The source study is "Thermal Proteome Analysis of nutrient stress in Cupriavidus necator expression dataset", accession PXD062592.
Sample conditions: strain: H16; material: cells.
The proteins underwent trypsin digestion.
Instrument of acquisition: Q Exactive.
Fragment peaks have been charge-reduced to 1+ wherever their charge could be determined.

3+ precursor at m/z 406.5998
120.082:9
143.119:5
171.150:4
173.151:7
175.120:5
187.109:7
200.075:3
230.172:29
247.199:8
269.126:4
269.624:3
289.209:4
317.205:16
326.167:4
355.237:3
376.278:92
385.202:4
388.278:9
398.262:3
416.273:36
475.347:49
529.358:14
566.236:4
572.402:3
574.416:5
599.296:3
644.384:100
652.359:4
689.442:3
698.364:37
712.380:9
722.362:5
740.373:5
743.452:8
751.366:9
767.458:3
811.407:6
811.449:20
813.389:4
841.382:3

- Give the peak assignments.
  y1	376.278
y2	475.347
y3	574.416
y4	689.442
b1	317.205
b2	416.273
b3	529.358
b4	644.384
b5	743.452
b2-H2O	398.262
a1	289.209
a2	388.278
intact tag	230.172

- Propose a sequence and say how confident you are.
  [TMT6plex]-SVLDVVK[TMT6plex]
Estimated probability: 99%
Lower-ranked matches: none found

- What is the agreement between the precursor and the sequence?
  Since the calculated m/z is 406.6005, the error works out to -1.7 ppm.

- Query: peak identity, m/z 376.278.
  The peak at m/z 376.278 is the ion y1, which here means the last residue (K), charge 1+.

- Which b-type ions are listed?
  b1, b2, b3, b4 and b5.

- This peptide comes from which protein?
  ABC-type transporter, periplasmic component: HAAT family (livK2, Q0K7B6), residues 393 to 399.